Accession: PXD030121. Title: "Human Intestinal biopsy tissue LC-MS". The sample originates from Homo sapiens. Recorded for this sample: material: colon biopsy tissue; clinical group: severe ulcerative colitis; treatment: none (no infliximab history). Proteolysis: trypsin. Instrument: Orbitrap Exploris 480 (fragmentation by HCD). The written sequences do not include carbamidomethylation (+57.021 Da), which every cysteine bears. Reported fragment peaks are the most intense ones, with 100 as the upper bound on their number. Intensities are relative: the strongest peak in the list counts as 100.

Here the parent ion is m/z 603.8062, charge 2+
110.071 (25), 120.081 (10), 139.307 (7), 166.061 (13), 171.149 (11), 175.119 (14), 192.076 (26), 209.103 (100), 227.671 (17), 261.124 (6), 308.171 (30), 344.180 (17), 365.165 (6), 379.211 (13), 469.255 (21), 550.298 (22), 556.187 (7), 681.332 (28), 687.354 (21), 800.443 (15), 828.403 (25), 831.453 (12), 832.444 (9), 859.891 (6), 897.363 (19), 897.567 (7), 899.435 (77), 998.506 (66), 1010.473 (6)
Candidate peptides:
1. AHVAFPDFFR - 99%
Mods: none
Calculated mass: 1205.5982 Da
Intensity explained: 64%
Cleavages seen: 6 of 9
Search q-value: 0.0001
Protein match: Sucrase-isomaltase, intestinal (SI, P14410)
Position in protein: 1358-1367
Organism: Homo sapiens
Stretches of unproven order: A1-H2, P6-D7
Assignments: {"209.103": "b2", "899.435": "y7", "998.506": "y8", "308.171": "b3", "681.332": "y5", "110.071": "immonium H", "828.403": "y6", "469.255": "y3", "175.119": "y1", "379.211": "b4", "120.081": "immonium F"}